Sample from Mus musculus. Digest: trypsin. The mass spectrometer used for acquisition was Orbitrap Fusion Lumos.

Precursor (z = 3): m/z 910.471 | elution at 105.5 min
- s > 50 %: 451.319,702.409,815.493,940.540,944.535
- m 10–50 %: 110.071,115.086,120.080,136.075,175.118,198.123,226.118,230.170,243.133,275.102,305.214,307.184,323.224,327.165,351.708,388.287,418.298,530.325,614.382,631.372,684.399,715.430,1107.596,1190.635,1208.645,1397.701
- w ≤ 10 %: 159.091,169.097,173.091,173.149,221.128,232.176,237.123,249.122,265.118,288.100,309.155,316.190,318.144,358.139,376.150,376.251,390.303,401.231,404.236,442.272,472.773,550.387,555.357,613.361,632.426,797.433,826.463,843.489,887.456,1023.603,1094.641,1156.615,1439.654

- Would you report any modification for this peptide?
  Yes, namely a TMTpro tag on the N-terminus and a TMTpro tag on K18.

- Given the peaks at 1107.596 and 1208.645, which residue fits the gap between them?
  Difference 101.049, in line with threonine (T) (residue mass 101.048).

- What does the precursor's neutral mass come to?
  The calculation (m/z − 1.00728) × 3 returns 2728.391 Da.

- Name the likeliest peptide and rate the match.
  [+304.2071]-PQTALEYTFSMSEPQTYK[+304.2071]
ID confidence: secure

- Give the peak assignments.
  451.319	y1
614.382	y2
715.430	y3
843.489	y4
940.540	y5
1156.615	y7
530.325	b2
631.372	b3
702.409	b4
815.493	b5
944.535	b6
1107.596	b7
1208.645	b8
826.463	y4-NH3
613.361	b3-H2O
684.399	b4-H2O
1190.635	b8-H2O
173.091	internal-TA
198.123	internal-PQ-CO
221.128	internal-TF-CO
226.118	internal-PQ
237.123	internal-YT-CO
243.133	internal-LE
249.122	internal-TF
265.118	internal-YT
309.155	internal-PQT-H2O
327.165	internal-PQT
120.080	F immonium
136.075	Y immonium
305.214	whole tag

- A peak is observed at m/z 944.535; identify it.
  At m/z 944.535: b6, corresponding to the first 6 residues (PQTALE), charge 1+.

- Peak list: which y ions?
  y1, y2, y3, y4, y5 and y7.